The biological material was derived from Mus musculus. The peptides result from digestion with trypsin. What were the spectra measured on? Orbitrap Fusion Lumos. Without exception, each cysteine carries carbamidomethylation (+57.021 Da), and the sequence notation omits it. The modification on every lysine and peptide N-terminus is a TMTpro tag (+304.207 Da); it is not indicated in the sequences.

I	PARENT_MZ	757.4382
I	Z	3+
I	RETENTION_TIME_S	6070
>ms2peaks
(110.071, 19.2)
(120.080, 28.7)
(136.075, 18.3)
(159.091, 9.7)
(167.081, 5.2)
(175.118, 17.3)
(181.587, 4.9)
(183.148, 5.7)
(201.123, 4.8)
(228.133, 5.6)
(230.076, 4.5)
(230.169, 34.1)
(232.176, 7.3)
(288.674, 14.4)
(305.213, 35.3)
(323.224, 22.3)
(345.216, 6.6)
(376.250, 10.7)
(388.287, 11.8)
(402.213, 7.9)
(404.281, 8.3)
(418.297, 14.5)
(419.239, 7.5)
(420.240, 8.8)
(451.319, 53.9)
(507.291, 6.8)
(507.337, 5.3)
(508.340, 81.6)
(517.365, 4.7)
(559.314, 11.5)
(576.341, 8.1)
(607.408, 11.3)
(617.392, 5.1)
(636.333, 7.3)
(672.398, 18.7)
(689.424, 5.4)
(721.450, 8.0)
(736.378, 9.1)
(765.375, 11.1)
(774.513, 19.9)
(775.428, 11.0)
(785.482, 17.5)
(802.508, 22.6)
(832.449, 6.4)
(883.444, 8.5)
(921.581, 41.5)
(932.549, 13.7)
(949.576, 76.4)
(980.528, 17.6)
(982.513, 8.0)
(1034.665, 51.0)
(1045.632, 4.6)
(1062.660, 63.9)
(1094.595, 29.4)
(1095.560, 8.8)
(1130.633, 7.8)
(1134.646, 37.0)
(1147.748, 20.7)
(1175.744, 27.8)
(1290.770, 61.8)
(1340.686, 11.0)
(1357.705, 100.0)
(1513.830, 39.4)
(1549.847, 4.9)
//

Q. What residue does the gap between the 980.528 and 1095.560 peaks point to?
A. The gap comes to 115.032. The residue that fits is aspartate (D), residue mass 115.027.

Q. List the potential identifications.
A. RDIIFLLDGSDNVGK
Confidence: 99%

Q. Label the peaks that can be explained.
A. {"y1": 451.319, "y2": 508.340, "y3": 607.408, "y4": 721.450, "y7": 980.528, "y8": 1095.560, "b2": 576.341, "b2(2+)": 288.674, "b3": 689.424, "b3(2+)": 345.216, "b4": 802.508, "b5": 949.576, "b6": 1062.660, "b7": 1175.744, "b8": 1290.770, "b11": 1549.847, "b11(2+)": 775.428, "b12(2+)": 832.449, "b2-NH3": 559.314, "b3-NH3": 672.398, "b4-NH3": 785.482, "b5-NH3": 932.549, "b6-NH3": 1045.632, "a4": 774.513, "a5": 921.581, "a6": 1034.665, "a7": 1147.748, "internal DN": 230.076, "Imm-F": 120.080, "cleaved tag": 305.213}

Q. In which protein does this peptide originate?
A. Collagen alpha-3(VI) chain (Col6a3, E9PWQ3), residues 637 to 651.

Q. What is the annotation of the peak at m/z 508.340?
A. m/z 508.340 is y2: the last 2 residues (GK), charge 1+.

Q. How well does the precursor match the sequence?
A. Taking 757.4382 as the calculated m/z, the error equals 0.0 ppm.